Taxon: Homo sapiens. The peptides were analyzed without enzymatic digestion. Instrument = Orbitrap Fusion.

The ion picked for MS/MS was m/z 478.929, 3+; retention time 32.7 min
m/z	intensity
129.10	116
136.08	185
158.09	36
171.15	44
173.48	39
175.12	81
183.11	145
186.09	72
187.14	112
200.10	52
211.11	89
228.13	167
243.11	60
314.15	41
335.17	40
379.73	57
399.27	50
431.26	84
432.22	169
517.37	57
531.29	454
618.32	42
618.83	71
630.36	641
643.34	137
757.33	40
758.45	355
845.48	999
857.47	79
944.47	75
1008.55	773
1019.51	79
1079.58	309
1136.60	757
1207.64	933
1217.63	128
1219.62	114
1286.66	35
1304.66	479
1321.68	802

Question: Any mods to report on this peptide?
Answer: No, none.

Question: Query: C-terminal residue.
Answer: Arginine, R.

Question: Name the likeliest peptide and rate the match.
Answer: LNAGAYSKVVQER (confidence 99%)

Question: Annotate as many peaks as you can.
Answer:
| m/z | ion |
|---|---|
| 136.08 | immonium Y |
| 158.09 | y1-NH3 |
| 175.12 | y1 |
| 186.09 | int. NA |
| 200.10 | int. AGA |
| 211.11 | b2-NH3 |
| 228.13 | b2 |
| 243.11 | int. NAG |
| 314.15 | int. NAGA |
| 379.73 | y6(2+) |
| 432.22 | y3 |
| 531.29 | y4 |
| 630.36 | y5 |
| 758.45 | y6 |
| 845.48 | y7 |
| 1008.55 | y8 |
| 1079.58 | y9 |
| 1136.60 | y10 |
| 1207.64 | y11 |
| 1304.66 | y12-NH3 |
| 1321.68 | y12 |